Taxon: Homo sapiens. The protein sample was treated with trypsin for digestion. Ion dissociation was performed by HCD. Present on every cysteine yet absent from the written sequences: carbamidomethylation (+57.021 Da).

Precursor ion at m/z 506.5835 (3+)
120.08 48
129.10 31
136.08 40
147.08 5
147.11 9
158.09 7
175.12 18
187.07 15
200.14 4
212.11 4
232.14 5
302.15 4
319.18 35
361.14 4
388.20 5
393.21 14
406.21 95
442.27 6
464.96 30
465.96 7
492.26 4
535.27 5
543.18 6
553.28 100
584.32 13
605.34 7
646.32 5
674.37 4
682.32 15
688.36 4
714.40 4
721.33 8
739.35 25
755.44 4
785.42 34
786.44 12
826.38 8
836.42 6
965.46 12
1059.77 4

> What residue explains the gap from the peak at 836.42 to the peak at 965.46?
With a residue mass of 129.04, glutamate (E) matches the gap of 129.04.

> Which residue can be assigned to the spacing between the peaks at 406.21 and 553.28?
A gap of 147.07 fits phenylalanine (F), residue mass 147.07.

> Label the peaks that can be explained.
mz,ion
175.12,y1 +R
232.14,y2 +G
319.18,y3 +S
406.21,y4 +S
553.28,y5 +F
682.32,y6 +E
739.35,y7 +G
826.38,y8 +S
200.14,b2 +AK
442.27,b4 +EL
605.34,b5 +Y
836.42,b8 +SSG
965.46,b9 +E
158.09,y1-NH3
302.15,y3-NH3
388.20,y4-H2O
535.27,y5-H2O
721.33,y7-H2O
674.37,b6-H2O
187.07,internal GE
361.14,internal SSGE
120.08,imm F
136.08,imm Y

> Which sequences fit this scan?
AKELYSSGEFSSGR
Confidence: confident

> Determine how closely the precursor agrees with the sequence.
The theoretical m/z is 506.5792, which gives an error of +8.5 ppm.

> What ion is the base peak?
Ion: y5. m/z: 553.28. Corresponds to the last 5 residues (FSSGR), charge 1+.